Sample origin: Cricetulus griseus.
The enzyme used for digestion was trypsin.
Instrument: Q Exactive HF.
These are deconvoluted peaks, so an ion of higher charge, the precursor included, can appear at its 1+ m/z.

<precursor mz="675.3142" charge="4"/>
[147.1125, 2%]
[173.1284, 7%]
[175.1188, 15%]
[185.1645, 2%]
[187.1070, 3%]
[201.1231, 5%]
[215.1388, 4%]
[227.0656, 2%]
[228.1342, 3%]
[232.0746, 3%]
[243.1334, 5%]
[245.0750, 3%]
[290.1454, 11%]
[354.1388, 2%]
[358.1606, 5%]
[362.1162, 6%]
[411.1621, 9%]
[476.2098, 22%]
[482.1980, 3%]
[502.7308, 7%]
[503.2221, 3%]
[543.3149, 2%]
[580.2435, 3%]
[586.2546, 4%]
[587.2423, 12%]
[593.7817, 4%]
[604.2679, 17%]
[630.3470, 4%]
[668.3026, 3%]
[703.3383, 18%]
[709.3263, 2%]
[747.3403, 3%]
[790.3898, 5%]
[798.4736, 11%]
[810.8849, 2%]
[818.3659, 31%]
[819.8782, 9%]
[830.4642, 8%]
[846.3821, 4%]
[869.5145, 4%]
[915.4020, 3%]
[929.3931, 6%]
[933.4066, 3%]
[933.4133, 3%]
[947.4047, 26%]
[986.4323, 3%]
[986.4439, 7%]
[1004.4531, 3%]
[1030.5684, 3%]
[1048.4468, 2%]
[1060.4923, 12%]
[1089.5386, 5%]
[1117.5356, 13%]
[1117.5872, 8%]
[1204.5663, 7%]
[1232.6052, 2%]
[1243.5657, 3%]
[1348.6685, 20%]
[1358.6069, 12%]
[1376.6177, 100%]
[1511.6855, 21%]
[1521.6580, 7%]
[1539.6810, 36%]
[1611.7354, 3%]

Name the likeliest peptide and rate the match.
TVQHQDHSALSGDYVIEDVQGEDR 0.99

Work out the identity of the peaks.
* 175.1188 = y1
* 290.1454 = y2
* 476.2098 = y4
* 604.2679 = y5
* 703.3383 = y6
* 818.3659 = y7
* 947.4047 = y8
* 1060.4923 = y9
* 201.1231 = b2
* 709.3263 = b6
* 846.3821 = b7
* 933.4133 = b8
* 1004.4531 = b9
* 502.7308 = b9^2
* 1117.5356 = b10
* 1204.5663 = b11
* 1376.6177 = b13
* 1539.6810 = b14
* 819.8782 = b15^2
* 586.2546 = y5-H2O
* 587.2423 = y5-NH3
* 929.3931 = y8-H2O
* 915.4020 = b8-H2O
* 986.4439 = b9-H2O
* 593.7817 = b11-H2O^2
* 1358.6069 = b13-H2O
* 1521.6580 = b14-H2O
* 173.1284 = a2
* 1089.5386 = a10
* 1511.6855 = a14
* 215.1388 = int(IE-CO)
* 227.0656 = int(ED-H2O)
* 228.1342 = int(VQ)
* 243.1334 = int(IE)
* 245.0750 = int(ED)
* 358.1606 = int(IED)
* 411.1621 = int(DHSA)

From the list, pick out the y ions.
y1, y2, y4, y5, y6, y7, y8 and y9.

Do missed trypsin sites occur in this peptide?
No site was missed.

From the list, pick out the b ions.
b2, b6, b7, b8, b9, b10, b11, b13, b14 and b15.

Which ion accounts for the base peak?
m/z: 1376.6177 | Ion: b13 | Description: the first 13 residues (TVQHQDHSALSGD), charge 1+